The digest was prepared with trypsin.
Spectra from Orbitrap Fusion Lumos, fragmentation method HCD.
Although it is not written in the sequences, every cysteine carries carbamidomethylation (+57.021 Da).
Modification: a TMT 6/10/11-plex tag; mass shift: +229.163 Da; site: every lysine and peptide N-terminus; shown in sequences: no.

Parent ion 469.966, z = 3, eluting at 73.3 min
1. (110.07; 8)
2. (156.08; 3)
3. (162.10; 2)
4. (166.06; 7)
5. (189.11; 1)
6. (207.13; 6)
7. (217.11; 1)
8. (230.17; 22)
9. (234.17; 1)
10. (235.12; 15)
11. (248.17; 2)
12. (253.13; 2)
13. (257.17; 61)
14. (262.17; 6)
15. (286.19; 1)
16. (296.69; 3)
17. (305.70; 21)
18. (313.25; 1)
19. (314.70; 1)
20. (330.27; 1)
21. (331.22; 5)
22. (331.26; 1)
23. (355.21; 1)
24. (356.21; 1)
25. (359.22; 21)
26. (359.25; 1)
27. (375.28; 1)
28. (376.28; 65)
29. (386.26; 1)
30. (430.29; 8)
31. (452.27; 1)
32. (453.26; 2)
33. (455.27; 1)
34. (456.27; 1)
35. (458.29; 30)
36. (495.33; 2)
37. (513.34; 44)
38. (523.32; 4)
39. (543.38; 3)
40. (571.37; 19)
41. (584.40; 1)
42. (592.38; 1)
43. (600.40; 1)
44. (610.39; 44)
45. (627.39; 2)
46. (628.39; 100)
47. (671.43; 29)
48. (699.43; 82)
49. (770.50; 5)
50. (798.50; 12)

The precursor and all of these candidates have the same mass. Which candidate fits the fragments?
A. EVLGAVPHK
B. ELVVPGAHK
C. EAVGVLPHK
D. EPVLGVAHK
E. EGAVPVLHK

A, EVLGAVPHK. Ion matches (b and y): 11 for A, 5 for B, 7 for C, 5 for D and 4 for E.

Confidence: 99%
Peak identities:
b4 628.39
b5 699.43
y1 376.28
y2++ 257.17
y3 610.39
y2 513.34
b2 458.29
a5 671.43
intact tag 230.17
y3++ 305.70
b1 359.22
b3 571.37
internal PH 235.12
b6 798.50
imm. H 110.07
a2 430.29
internal PH-CO 207.13
a6 770.50
a1 331.22
a3 543.38
y2-H2O 495.33
a4 600.40
y1-NH3 359.25
y3-H2O 592.38